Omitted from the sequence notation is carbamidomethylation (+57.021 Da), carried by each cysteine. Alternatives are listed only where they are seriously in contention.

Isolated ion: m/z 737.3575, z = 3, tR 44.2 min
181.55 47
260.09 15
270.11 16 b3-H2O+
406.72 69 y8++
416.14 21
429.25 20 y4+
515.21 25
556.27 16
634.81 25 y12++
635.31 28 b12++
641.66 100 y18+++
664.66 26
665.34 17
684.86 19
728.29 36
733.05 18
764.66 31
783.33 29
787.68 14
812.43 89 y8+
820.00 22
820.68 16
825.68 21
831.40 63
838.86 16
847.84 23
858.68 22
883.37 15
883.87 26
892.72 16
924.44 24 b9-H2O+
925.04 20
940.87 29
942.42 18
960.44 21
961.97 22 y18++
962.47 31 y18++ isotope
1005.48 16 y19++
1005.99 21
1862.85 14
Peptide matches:
#1 EASPQDSKVPTEEPGTQPANK, probability 0.90
Elemental formula: C92H148N26O37; Monoisotopic mass: 2209.0499 Da; Error: +0.4 ppm; Bonds covered: 6 of 20; Species: Mus musculus; Measured neutral mass: 2209.051 Da; Order not shown by the fragments: E1-A2, P4-V9, P10-E12, P14-Q17, P18-K21

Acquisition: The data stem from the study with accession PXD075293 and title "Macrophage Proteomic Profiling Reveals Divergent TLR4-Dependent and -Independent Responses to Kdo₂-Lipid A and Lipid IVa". Sample from Mus musculus. Experimental condition: strain: immortalized bone-marrow-derived macrophages (iBMDM); material: cells; genotype: wild type; treatment: Pam3CSK4 priming then transfected Kdo2-lipid A (double stimulation); time: 6 h priming then 24 h transfection. The peptides result from digestion with trypsin. Measured on LTQ Orbitrap Elite (HCD).